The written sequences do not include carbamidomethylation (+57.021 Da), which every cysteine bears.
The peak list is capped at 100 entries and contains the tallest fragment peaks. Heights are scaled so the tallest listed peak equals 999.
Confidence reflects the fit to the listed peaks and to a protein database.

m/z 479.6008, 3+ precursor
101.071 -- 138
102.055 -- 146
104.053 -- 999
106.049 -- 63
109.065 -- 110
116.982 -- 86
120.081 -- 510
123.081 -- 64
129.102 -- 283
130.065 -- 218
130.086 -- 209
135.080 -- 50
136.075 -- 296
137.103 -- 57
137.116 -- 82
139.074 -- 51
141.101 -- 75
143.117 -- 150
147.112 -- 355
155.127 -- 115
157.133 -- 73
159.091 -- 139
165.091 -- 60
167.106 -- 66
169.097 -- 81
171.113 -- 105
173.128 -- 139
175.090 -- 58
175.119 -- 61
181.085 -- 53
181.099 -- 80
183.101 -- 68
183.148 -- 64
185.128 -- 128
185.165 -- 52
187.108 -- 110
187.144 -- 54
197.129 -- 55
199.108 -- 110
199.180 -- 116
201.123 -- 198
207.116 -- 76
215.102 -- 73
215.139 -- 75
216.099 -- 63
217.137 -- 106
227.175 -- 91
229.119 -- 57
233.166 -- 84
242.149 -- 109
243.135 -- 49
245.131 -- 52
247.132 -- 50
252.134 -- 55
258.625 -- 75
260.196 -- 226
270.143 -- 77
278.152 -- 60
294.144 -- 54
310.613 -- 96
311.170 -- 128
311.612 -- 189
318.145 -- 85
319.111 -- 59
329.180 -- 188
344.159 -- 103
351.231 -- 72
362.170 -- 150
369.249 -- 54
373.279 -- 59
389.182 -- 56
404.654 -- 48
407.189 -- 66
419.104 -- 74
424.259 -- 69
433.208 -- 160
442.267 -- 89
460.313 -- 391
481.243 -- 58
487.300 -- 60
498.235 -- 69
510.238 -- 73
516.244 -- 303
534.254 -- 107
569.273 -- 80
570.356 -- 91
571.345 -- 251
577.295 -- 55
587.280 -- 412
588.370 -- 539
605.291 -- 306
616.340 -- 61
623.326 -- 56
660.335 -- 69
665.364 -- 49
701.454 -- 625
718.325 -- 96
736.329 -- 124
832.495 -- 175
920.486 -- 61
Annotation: 147.112 -> y1, 260.196 -> y2, 373.279 -> y3, 187.144 -> y3^2, 460.313 -> y4, 588.370 -> y5, 701.454 -> y6, 351.231 -> y6^2, 832.495 -> y7, 199.108 -> b2, 362.170 -> b3, 433.208 -> b4, 534.254 -> b5, 605.291 -> b6, 736.329 -> b7, 129.102 -> y1-H2O, 130.086 -> y1-NH3, 570.356 -> y5-H2O, 571.345 -> y5-NH3, 181.099 -> b2-H2O, 344.159 -> b3-H2O, 516.244 -> b5-H2O, 587.280 -> b6-H2O, 718.325 -> b7-H2O, 171.113 -> a2, 577.295 -> a6, 173.128 -> int(SL-CO), 199.180 -> int(LL-CO), 201.123 -> int(SL), 216.099 -> int(QS), 217.137 -> int(ML-CO), 227.175 -> int(LL), 242.149 -> int(LQ), 245.131 -> int(ML), 311.170 -> int(LQS-H2O), 329.180 -> int(LQS), 407.189 -> int(YATA), 442.267 -> int(LQSL), 101.071 -> immonium Q, 104.053 -> immonium M, 136.075 -> immonium Y
Leading candidate: PTYATAMLQSLLK - almost certain, 99%
PTMs: none | Formula: C65H109N15O19S | Error: +4.2 ppm | Share of listed intensity explained: 62% | Species: Homo sapiens | Order not shown by the fragments: P1-T2

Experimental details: Sample species: Homo sapiens. Sample details: material: breast tumour tissue (FFPE) spiked with super-SILAC mix. The peptides result from digestion with trypsin. Which fragmentation method? HCD.